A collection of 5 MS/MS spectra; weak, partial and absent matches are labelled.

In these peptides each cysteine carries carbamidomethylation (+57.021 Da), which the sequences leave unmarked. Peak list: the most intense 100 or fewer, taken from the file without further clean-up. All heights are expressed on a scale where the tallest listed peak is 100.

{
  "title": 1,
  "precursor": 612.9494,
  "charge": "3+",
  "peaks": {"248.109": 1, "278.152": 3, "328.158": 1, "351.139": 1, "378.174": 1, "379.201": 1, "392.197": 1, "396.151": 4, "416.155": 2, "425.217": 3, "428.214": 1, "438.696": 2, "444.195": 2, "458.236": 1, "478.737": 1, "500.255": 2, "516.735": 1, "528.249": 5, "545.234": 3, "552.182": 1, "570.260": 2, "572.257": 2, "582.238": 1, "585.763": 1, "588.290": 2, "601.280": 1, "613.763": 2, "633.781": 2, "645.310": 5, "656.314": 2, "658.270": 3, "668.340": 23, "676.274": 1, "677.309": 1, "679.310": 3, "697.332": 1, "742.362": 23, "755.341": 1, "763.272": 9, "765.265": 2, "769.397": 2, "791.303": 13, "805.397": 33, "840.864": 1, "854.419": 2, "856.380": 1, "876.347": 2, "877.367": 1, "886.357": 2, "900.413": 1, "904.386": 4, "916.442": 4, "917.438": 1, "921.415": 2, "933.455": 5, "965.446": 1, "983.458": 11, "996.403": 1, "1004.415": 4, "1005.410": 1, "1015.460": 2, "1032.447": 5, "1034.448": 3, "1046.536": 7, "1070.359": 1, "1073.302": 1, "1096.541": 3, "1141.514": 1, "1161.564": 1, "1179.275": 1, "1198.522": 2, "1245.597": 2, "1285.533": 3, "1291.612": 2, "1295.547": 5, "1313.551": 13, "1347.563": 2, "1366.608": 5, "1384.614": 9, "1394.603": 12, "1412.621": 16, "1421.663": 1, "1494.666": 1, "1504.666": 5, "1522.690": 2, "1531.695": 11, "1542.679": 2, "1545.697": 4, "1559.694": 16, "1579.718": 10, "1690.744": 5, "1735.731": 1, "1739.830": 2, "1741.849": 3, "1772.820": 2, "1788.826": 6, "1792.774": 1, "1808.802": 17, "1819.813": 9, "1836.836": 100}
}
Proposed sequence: none found

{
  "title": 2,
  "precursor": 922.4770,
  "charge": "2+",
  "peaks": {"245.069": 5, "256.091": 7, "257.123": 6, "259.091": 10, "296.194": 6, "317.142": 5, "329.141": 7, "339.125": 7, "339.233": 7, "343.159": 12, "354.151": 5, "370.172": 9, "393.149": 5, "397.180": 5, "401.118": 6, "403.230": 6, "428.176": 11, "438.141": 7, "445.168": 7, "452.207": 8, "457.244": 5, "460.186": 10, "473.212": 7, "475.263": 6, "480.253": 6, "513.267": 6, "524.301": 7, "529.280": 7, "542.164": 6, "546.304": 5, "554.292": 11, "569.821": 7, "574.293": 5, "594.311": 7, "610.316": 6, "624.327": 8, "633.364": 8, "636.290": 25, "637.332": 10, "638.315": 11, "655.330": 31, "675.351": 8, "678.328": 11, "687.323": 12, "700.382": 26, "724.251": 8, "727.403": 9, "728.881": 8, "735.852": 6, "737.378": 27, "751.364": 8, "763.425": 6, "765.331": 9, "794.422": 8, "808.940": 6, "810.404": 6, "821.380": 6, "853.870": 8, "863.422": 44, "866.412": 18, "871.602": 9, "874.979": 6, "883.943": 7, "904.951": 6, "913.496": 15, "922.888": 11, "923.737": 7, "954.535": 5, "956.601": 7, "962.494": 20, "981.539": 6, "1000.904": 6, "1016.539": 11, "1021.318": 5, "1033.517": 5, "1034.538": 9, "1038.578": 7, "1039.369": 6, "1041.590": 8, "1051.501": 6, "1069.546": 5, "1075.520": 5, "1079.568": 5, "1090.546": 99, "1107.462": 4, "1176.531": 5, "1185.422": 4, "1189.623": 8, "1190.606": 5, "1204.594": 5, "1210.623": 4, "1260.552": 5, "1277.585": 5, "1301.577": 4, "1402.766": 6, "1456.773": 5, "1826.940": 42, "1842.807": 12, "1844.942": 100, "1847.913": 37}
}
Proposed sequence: QTSAGPLVGAVVQGTN[Deamidated]STR
Match probability: 85%
Next best: none
Theoretical neutral mass: 1842.9436 Da; Bond coverage: 9 of 18
Marked peaks: 317.142 b3; 370.172 b4-H2O; 428.176 b5-NH3; 636.290 y6; 637.332 b7-H2O; 638.315 b7-NH3; 655.330 b7; 700.382 y14++; 728.881 y15++; 737.378 b8-NH3; 863.422 y8; 962.494 y9; 981.539 b11; 1033.517 y10; 1090.546 y11; 1189.623 y12; 1456.773 y15

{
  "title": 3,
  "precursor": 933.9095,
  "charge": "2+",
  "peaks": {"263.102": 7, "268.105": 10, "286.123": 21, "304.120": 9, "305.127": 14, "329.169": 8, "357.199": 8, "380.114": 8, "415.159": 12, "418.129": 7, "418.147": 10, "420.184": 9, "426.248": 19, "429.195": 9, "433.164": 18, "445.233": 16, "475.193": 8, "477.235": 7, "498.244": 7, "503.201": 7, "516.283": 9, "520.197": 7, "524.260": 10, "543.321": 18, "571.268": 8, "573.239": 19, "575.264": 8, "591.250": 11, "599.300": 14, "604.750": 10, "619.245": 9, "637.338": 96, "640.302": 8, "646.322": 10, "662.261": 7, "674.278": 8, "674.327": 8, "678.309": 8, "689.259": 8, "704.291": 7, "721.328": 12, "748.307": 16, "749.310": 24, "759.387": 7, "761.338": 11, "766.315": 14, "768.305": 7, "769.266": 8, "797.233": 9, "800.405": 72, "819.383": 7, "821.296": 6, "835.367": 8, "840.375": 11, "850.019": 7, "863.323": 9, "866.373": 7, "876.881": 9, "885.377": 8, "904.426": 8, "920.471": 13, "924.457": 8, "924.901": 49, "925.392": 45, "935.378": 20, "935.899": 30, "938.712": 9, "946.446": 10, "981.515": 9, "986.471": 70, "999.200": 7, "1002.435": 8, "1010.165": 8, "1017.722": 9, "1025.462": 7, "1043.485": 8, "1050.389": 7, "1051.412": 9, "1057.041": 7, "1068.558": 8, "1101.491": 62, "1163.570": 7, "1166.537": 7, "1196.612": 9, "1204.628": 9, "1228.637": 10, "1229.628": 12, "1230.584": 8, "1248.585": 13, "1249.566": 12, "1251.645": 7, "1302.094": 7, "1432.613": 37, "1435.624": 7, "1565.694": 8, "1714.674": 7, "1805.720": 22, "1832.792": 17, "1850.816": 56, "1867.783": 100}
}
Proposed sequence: W[Oxidation]TEWFDADYPNPGPR
Match probability: 70%
Next best: none
Marked peaks: 286.123 b2-H2O; 415.159 b3-H2O; 426.248 y4; 433.164 b3; 591.250 a4; 619.245 b4; 637.338 y6; 748.307 b5-H2O; 766.315 b5; 800.405 y7; 863.323 b6-H2O; 924.901 parent-H2O++; 986.471 y9; 1101.491 y10; 1248.585 y11

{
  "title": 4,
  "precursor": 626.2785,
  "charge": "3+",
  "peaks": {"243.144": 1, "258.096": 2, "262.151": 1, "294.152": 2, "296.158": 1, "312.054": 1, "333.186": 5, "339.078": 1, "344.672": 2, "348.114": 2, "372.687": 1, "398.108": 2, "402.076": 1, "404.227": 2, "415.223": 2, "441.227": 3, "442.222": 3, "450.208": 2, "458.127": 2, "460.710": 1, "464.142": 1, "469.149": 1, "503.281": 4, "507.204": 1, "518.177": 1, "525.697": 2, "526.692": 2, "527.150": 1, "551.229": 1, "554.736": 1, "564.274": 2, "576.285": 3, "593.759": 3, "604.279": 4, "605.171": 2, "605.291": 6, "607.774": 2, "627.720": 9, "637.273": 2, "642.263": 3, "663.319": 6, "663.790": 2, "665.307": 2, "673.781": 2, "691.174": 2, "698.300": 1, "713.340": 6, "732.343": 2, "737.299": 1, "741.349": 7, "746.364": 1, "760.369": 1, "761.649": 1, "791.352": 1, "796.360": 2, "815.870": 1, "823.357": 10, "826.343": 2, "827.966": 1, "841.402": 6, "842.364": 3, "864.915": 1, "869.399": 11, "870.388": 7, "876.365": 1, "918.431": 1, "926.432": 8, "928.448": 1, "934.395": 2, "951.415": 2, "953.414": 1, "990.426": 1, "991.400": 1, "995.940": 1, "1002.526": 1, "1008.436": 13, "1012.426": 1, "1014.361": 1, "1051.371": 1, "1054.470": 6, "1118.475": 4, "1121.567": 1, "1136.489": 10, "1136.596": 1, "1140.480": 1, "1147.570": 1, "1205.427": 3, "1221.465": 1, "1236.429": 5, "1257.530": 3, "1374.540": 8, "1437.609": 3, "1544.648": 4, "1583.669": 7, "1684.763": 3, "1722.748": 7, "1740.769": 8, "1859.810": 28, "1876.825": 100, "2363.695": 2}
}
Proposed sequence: HGVFYHQGQCCVAASR
Match probability: 99%
Next best: none
Theoretical neutral mass: 1875.8257 Da; Bond coverage: 13 of 15
Marked peaks: 243.144 y5-H2O++; 262.151 y2; 294.152 b3; 333.186 y3; 404.227 y4; 441.227 b4; 604.279 b5; 607.774 b10++; 637.273 y11++; 663.319 y6; 737.299 b12++; 741.349 b6; 823.357 y7; 841.402 a7; 869.399 b7; 870.388 y15++; 926.432 b8; 934.395 y8-NH3; 951.415 y8; 990.426 y9-H2O; 991.400 y9-NH3; 1008.436 y9; 1054.470 b9; 1118.475 y10-H2O; 1136.489 y10; 1374.540 b11; 1544.648 b13; 1583.669 y13; 1722.748 y15-NH3; 1876.825 parent

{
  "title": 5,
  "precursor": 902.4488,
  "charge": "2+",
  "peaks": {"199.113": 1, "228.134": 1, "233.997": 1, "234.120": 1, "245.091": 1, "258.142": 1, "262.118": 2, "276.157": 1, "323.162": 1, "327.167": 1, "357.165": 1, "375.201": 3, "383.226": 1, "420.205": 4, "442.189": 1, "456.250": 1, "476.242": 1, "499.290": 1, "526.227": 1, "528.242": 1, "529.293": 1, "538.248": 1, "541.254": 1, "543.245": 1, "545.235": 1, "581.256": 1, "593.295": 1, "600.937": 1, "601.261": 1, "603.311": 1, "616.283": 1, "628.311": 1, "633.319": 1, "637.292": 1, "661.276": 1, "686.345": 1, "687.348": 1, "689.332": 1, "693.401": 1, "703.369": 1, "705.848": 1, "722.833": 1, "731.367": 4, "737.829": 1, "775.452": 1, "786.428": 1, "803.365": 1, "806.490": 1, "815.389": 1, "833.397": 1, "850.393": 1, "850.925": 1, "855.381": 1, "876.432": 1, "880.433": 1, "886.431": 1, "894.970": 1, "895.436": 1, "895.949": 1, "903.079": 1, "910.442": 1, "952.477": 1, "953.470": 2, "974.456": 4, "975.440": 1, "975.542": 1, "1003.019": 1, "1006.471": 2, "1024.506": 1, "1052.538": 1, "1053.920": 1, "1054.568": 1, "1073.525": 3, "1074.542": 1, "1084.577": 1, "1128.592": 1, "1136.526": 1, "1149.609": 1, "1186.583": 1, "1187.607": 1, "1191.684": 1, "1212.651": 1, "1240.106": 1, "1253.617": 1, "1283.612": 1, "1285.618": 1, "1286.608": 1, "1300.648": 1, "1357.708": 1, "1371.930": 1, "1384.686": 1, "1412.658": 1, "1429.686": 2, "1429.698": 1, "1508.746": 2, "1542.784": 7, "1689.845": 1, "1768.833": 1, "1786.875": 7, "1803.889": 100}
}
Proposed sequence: not identified

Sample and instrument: The sample was sourced from Mus musculus. Proteolysis: trypsin. For these measurements the instrument was timsTOF Pro. Note that fragments of known charge are reported as if singly charged.